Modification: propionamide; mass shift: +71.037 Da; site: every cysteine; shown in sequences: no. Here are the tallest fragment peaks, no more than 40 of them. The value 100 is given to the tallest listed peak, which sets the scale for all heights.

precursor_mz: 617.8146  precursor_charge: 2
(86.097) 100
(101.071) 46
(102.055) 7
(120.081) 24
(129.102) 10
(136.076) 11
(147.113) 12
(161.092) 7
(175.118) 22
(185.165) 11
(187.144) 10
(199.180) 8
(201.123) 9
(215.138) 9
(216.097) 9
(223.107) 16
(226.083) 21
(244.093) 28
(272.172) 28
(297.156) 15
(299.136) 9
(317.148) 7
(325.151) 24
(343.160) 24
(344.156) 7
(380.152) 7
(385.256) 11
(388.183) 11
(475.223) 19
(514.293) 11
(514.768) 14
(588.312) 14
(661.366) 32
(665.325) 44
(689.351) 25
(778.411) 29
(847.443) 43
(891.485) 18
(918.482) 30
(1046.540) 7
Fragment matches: 175.118 is y1 +R, 272.172 is y2 +P, 385.256 is y3 +I, 514.293 is y4 +E, 661.366 is y5 +F, 847.443 is y6 +W, 918.482 is y7 +A, 1046.540 is y8 +Q, 317.148 is b3 +TSQ, 388.183 is b4 +A, 514.768 is y8-H2O++, 299.136 is b3-H2O, 161.092 is a2, 216.097 is SQ internal, 86.097 is imm L/I, 101.071 is imm Q, 102.055 is imm E, 120.081 is imm F
Match: TSQAWFEIPR
Confidence in the match: 0.99
Competing matches: none in contention
Monoisotopic mass: 1233.6142 Da; Error: +0.3 ppm; Share of listed intensity explained: 53%; Backbone bonds with an ion: 8 of 9; Source protein: Sedoheptulokinase (CARKL, Q1JPE3); Protein positions: 240-249; Species: Bos taurus; Order not fixed by the main ion series: T1-S2

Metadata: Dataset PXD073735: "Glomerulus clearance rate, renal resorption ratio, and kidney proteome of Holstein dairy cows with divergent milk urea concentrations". The sample was obtained from Bos taurus. Sample details: strain: German Holstein; material: kidney cortex and medulla; medium: total mixed ration, 15% crude protein. For digestion, trypsin was used. The peptides were measured on Q Exactive HF.